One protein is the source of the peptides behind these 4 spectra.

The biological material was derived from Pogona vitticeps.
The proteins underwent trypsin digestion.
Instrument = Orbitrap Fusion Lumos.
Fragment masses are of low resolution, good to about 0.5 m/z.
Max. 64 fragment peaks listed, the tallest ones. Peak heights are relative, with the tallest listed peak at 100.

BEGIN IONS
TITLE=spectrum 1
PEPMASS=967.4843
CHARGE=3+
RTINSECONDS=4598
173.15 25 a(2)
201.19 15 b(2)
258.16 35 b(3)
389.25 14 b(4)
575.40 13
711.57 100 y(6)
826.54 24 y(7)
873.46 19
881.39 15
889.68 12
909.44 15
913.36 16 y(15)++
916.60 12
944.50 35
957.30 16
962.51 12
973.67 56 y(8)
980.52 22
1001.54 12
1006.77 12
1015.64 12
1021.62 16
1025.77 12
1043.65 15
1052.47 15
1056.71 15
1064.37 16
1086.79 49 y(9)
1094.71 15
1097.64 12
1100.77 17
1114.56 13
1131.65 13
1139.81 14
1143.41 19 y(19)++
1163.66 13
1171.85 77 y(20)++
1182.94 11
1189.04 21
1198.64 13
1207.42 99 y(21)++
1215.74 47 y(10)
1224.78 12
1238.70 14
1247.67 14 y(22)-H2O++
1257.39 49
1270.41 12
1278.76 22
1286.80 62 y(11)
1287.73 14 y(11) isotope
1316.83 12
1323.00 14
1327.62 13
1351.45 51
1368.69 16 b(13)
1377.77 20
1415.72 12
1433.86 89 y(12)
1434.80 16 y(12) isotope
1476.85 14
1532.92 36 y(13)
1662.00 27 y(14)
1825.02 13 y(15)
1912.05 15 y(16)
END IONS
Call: TVGMVAGDEESYEVFAEIFDPVIKVR, near certain

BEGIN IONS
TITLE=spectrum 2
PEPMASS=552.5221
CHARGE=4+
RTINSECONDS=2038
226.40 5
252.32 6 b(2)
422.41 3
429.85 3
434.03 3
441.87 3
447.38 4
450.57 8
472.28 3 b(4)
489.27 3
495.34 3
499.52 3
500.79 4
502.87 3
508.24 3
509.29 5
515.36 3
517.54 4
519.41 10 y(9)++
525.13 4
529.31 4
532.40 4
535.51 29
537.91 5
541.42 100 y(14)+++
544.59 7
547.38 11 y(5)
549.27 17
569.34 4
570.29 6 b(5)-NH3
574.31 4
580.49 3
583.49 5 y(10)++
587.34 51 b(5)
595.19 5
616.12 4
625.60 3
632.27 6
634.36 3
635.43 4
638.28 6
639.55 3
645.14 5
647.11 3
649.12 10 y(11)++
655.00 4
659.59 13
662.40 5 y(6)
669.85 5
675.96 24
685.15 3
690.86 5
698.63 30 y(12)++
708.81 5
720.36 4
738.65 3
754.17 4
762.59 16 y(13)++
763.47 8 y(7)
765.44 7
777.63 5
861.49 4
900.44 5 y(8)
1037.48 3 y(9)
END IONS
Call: HNGYDPKVMKHHTDLEASK, near certain

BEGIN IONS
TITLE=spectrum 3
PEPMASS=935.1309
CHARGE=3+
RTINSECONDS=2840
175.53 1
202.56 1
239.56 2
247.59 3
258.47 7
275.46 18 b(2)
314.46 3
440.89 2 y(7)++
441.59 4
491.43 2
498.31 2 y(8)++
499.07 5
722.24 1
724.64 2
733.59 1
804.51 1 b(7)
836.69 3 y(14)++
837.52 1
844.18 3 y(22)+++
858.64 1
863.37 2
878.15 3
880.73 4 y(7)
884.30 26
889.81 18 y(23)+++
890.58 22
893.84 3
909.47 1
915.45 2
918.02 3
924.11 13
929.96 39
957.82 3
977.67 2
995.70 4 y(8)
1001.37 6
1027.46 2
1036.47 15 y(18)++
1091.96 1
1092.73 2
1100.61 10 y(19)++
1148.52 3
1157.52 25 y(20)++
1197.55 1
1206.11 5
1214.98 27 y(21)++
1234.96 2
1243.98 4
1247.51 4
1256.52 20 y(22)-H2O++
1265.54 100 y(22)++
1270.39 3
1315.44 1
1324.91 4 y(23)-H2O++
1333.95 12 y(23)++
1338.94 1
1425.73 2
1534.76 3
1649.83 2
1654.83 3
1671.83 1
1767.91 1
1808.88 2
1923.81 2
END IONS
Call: HHTDLEASKITQGQFDDRYVLSSR, near certain

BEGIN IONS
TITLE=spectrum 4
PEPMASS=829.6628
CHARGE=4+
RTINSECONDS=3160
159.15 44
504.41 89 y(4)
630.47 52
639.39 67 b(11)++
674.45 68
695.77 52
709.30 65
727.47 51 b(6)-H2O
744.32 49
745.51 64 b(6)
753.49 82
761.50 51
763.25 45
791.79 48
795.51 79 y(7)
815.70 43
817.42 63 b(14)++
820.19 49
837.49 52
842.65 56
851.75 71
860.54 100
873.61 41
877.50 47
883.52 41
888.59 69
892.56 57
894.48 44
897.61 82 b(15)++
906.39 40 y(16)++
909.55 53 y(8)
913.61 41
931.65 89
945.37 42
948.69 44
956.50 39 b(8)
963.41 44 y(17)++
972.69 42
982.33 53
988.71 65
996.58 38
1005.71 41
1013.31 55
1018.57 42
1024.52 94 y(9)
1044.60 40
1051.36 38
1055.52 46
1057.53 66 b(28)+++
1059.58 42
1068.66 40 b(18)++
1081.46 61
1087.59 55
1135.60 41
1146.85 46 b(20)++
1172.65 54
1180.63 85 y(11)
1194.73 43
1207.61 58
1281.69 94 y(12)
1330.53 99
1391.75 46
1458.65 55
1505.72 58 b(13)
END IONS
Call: LRDKMTPNGYTLDQC[Carbamidomethyl]IQTGVDNPGHPFIK, near certain

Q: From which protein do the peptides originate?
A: Creatine kinase S-type, mitochondrial (CKMT2, A0A6J0TID5).

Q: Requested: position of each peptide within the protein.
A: LRDKMTPNGYTLDQCIQTGVDNPGHPFIK (76-104), TVGMVAGDEESYEVFAEIFDPVIKVR (105-130), HNGYDPKVMKHHTDLEASK (131-149), HHTDLEASKITQGQFDDRYVLSSR (141-164).

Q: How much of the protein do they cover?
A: Together they cover 89 out of 419 residues (21%).